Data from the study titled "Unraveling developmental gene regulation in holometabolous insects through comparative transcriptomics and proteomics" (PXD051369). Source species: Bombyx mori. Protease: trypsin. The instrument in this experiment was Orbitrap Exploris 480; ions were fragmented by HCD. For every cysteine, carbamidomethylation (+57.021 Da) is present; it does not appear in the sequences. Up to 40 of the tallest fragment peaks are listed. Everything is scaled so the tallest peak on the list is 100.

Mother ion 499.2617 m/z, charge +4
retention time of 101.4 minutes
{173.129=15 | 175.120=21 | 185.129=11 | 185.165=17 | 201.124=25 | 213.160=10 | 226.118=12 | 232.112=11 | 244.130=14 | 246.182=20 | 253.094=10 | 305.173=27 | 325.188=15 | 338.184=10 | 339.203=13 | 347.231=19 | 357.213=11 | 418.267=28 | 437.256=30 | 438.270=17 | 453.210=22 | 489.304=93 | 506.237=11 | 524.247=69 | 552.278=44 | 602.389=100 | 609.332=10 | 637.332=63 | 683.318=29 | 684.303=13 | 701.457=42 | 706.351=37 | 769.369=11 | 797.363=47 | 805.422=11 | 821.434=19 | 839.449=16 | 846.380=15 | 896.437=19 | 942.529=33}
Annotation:
ion	m/z
y1	175.120
y3	437.256
y4	552.278
y5	683.318
y6	846.380
b2	213.160
b8	839.449
b8-H2O	821.434
a2	185.165
Match: IVSMHALSPIVYMN[+0.9840]YVR [0.90]
Modifications: deamidation on N14
Formula: C91H144N22O24S2
Calculated mass: 1993.0165 Da
Error: +0.6 ppm
Intensity explained: 19%
Cleavages seen: 7 of 16
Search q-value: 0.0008
From protein: Egg-specific protein (693022, Q17219)
Species: Bombyx mori
Residues the ladder does not order: I1-V2, S3-S8, P9-V11, Y15-V16